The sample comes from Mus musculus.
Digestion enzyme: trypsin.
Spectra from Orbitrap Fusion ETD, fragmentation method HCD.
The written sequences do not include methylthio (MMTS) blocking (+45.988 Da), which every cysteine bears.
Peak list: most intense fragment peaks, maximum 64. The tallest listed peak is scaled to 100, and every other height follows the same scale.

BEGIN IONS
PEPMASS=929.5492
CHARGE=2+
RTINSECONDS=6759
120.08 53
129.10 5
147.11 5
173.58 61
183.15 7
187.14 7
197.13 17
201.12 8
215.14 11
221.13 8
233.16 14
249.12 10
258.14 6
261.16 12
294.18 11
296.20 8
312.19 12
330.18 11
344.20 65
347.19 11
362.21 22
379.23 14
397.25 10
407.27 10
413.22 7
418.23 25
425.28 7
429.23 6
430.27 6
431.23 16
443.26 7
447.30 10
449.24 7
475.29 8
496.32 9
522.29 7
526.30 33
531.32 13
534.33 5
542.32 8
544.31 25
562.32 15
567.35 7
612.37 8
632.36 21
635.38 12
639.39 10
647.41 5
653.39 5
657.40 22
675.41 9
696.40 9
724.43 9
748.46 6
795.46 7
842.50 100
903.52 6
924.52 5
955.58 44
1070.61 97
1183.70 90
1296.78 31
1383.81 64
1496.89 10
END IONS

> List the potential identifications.
1. LTFLSLLDLPLTIAAEK [99%]

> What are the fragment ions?
immonium F	120.08
y(1)-H2O	129.10
y(1)	147.11
a(2)	187.14
b(2)-H2O	197.13
internal LS	201.12
b(2)	215.14
internal TF-CO	221.13
internal FL-CO	233.16
internal TF	249.12
y(2)-H2O	258.14
internal FL	261.16
internal PLT-H2O	294.18
internal PLT	312.19
b(3)-H2O	344.20
y(3)	347.19
b(3)	362.21
y(4)	418.23
internal LPLT	425.28
internal SLLD	429.23
a(4)	447.30
internal TFLS	449.24
b(4)	475.29
internal PLTIA	496.32
y(5)	531.32
a(5)	534.33
b(5)-H2O	544.31
b(5)	562.32
internal PLTIAA	567.35
y(6)	632.36
b(6)-H2O	657.40
b(6)	675.41
y(8)	842.50
b(8)	903.52
y(9)	955.58
y(10)	1070.61
y(11)	1183.70
y(12)	1296.78
y(13)	1383.81
y(14)	1496.89